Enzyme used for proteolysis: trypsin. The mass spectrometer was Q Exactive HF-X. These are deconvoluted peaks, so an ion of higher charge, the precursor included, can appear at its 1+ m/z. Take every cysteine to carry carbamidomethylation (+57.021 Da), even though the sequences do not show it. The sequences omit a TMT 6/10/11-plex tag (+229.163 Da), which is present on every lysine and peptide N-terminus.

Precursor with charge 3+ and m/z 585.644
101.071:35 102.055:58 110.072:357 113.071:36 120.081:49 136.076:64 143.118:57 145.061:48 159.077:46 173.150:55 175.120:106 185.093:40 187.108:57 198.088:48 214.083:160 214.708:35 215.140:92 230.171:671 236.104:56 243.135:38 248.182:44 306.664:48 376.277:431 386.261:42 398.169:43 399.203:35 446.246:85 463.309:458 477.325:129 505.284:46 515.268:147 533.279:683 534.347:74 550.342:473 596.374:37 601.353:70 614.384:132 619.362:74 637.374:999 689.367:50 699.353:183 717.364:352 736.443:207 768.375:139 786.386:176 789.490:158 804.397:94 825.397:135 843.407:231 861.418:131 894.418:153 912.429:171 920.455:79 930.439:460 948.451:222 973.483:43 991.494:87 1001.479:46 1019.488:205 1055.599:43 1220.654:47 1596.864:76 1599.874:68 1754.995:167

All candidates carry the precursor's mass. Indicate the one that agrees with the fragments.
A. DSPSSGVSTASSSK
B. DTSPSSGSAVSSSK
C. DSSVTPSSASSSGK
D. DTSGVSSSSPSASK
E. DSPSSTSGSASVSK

It's B: DTSPSSGSAVSSSK. The matched b and y ions number 4 for A, 12 for B, 1 for C, 6 for D and 4 for E.

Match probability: 0.99
Peak assignments: y1 at 376.277, y2 at 463.309, y3 at 550.342, y4 at 637.374, y5 at 736.443, b2 at 446.246, b3 at 533.279, b5 at 717.364, b6 at 804.397, b7 at 861.418, b8 at 948.451, b9 at 1019.488, y4-18 at 619.362, b3-18 at 515.268, b5-18 at 699.353, b6-18 at 786.386, b7-18 at 843.407, b8-18 at 930.439, b9-18 at 1001.479, a3 at 505.284, a5 at 689.367, a8 at 920.455, a9 at 991.494, SG internal at 145.061, SA internal at 159.077, SP internal at 185.093, VS internal at 187.108, tag ion at 230.171